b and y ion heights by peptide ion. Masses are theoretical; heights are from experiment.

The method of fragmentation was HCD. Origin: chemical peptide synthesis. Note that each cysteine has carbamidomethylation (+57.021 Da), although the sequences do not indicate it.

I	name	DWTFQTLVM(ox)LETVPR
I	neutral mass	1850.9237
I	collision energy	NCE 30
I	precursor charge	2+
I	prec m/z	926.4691
ProductMz	relative abundance (%)	assignment
175.119	7	y1
272.172	100	y2
302.114	41	b2
371.240	20	y3
403.161	39	b3
431.229	1	y7^2
472.288	28	y4
480.763	1	y8^2
550.230	5	b4
587.829	1	y10^2
601.330	21	y5
651.858	3	y11^2
678.288	4	b5
714.414	18	y6
725.392	2	y12^2
775.916	1	y13^2
779.336	7	b6
861.450	38	y7
892.420	5	b7
960.518	44	y8
991.488	5	b8
1073.602	27	y9
1138.524	3	b9
1174.650	42	y10
1251.608	2	b10
1302.709	26	y11
1380.650	1	b11
1449.777	13	y12
1550.825	6	y13

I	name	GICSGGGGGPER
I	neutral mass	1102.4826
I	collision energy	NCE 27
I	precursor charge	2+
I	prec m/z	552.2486
ProductMz	relative abundance (%)	assignment
171.113	9	b2
175.119	3	y1
286.643	1	y6^2
304.162	1	y2
331.143	23	b3
343.664	1	y8^2
387.180	1	y9^2
401.214	3	y3
418.175	3	b4
458.236	5	y4
467.196	100	y10^2
475.197	3	b5
515.257	7	y5
523.738	1	y11^2
532.218	2	b6
572.279	11	y6
589.240	1	b7
629.300	20	y7
646.261	1	b8
686.322	44	y8
703.283	1	b9
773.354	59	y9
929.378	1	b11
933.384	36	y10

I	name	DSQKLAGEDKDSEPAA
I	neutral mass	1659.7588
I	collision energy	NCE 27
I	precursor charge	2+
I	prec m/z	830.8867
ProductMz	relative abundance (%)	assignment
161.092	3	y2
203.066	2	b2
258.145	100	y3
331.125	6	b3
387.187	3	y4
459.220	9	b4
474.219	1	y5
572.304	24	b5
589.246	1	y6
594.281	2	b11^2
637.797	1	b12^2
643.341	21	b6
665.828	8	y13^2
700.362	2	b7
702.318	13	b13^2
717.341	6	y7
729.857	3	y14^2
750.844	12	b14^2
773.373	11	y15^2
786.363	26	b15^2
829.405	5	b8
944.432	5	b9
961.411	3	y9
1018.432	18	y10
1072.527	2	b10
1089.469	20	y11
1187.554	4	b11
1202.554	13	y12
1274.586	2	b12
1330.649	2	y13
1403.629	19	b13

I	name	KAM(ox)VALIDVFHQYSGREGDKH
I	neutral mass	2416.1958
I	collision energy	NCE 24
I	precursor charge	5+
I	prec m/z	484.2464
ProductMz	relative abundance (%)	assignment
156.077	25	y1
174.091	1	b3^2
223.625	1	b4^2
259.144	12	b5^2
284.172	5	y2
315.686	2	b6^2
347.175	5	b3
372.228	1	b7^2
438.538	2	y11^3
443.212	1	y8^2
446.243	35	b4
487.560	13	y12^3
517.280	35	b5
520.583	17	y13^3
524.744	2	y9^2
558.925	100	y14^3
588.773	4	y10^2
596.620	66	y15^3
630.364	47	b6
634.315	47	y16^3
657.303	6	y11^2
657.994	3	y17^3
730.837	5	y12^2
743.448	1	b7
780.371	1	y13^2
837.885	7	y14^2
858.475	2	b8
894.427	1	y15^2

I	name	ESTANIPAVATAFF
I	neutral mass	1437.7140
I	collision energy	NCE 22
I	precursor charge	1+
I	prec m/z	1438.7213
ProductMz	relative abundance (%)	assignment
313.155	1	y2
503.210	2	b5
556.277	1	y5
616.294	17	b6
655.345	2	y6
713.346	1	b7
784.384	6	b8
823.435	100	y8
883.452	28	b9
936.519	7	y9
954.489	18	b10
1050.562	2	y10
1055.537	10	b11
1121.599	1	y11
1126.574	23	b12
1222.647	1	y12
1273.642	20	b13

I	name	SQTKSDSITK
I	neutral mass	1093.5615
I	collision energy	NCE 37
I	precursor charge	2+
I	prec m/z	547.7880
ProductMz	relative abundance (%)	assignment
147.113	74	y1
216.098	97	b2
248.160	100	y2
317.146	20	b3
361.245	6	y3
389.719	5	y7^2
440.243	11	y8^2
445.241	4	b4
448.277	34	y4
532.273	8	b5
563.304	18	y5
647.299	12	b6
650.336	85	y6
734.332	21	b7
778.430	43	y7
847.416	6	b8
879.478	81	y8
948.463	3	b9

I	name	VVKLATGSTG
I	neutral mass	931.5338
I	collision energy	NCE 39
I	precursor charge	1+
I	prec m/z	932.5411
ProductMz	relative abundance (%)	assignment
177.087	14	y2
199.144	42	b2
264.119	5	y3
327.239	23	b3
422.188	7	y5
440.323	100	b4
493.225	4	y6
511.360	27	b5
612.408	5	b6
734.404	13	y8
833.473	2	y9